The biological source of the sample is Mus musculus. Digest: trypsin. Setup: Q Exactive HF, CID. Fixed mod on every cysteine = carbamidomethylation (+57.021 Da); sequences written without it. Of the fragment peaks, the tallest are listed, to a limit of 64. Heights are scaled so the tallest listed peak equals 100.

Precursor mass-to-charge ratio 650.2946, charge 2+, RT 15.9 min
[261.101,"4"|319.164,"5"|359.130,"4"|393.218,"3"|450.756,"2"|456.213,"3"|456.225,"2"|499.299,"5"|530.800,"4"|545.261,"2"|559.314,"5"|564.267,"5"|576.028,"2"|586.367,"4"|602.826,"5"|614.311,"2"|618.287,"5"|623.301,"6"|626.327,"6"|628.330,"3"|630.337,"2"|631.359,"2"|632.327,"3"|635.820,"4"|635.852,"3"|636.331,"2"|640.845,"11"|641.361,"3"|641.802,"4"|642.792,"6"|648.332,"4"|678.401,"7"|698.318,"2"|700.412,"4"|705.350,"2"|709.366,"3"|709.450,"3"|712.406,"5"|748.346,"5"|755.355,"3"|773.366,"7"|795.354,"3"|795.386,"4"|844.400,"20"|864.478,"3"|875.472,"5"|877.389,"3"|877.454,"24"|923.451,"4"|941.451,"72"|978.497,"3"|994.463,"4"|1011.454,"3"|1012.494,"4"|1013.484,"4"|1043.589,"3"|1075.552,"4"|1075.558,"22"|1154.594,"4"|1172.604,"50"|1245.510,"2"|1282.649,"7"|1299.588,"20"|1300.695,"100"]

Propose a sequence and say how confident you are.
DGWPAM(+15.99)GIHGDK (99%)

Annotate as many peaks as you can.
y(3) (319.164), y(4) (456.225), y(6) (626.327), y(7) (773.366), y(8) (844.400), y(9) (941.451), y(10)^2 (564.267), b(3) (359.130), y(7)-CH4SO (709.366), y(7)-H2O (755.355), y(9)-CH4SO (877.454), y(9)-H2O (923.451), p (1299.588), internal PAM(+15.99)GIH (623.301)

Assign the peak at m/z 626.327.
Identity of m/z 626.327: y(6) - the last 6 residues (GIHGDK), charge 1+.

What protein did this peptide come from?
Probable ATP-dependent RNA helicase DDX5 (Ddx5, Q61656), residues 364 to 375.